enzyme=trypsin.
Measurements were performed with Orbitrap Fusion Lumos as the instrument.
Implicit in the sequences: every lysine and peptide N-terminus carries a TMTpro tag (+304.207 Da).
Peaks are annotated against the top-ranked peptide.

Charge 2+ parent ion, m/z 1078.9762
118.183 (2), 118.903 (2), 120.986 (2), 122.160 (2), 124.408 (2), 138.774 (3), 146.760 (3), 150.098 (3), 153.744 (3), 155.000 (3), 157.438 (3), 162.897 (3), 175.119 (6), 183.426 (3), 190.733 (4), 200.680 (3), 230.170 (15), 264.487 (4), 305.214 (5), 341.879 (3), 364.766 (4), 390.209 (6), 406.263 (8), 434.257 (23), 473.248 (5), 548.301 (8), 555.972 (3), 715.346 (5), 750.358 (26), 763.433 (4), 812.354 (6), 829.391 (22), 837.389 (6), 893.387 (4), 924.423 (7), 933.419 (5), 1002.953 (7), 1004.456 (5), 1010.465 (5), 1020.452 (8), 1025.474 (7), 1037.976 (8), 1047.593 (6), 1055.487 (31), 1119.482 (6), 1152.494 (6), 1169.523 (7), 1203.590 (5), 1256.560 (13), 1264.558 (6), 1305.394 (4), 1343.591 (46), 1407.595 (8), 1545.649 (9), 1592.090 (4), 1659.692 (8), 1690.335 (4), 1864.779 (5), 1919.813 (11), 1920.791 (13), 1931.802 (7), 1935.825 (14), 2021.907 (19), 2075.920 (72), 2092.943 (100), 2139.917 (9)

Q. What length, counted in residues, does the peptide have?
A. The peptide is 16 residues long.

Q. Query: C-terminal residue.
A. Arginine [R].

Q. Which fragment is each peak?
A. y1 +R = 175.119; y3 +NT = 390.209; y7 = 893.387; y9 +PE = 1119.482; y12 +SSN = 1407.595; b1 +E = 434.257; b2 +N = 548.301; b4 +SD = 750.358; b5 +S = 837.389; b6 +S = 924.423; b9 +NPE = 1264.558; y4-CH4SO = 473.248; y6-CH4SO = 715.346; y7-CH4SO = 829.391; y9-CH4SO = 1055.487; y10-CH4SO = 1169.523; y11-CH4SO = 1256.560; y12-CH4SO = 1343.591; y14-CH4SO = 1545.649; y15-CH4SO = 1659.692; b7-H2O = 1020.452; a1 = 406.263; cleaved tag = 305.214

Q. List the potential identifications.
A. ENSDSSNPENQNM[Oxidation]NTR
Est. probability: 0.99
Alternative assignments: none

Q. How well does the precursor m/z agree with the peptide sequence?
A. Taking 1078.9753 as the calculated m/z, the error equals +0.8 ppm.

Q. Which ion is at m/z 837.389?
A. m/z 837.389 is b5: the first 5 residues (ENSDS), charge 1+.

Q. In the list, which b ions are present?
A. b1, b2, b4, b5, b6 and b9.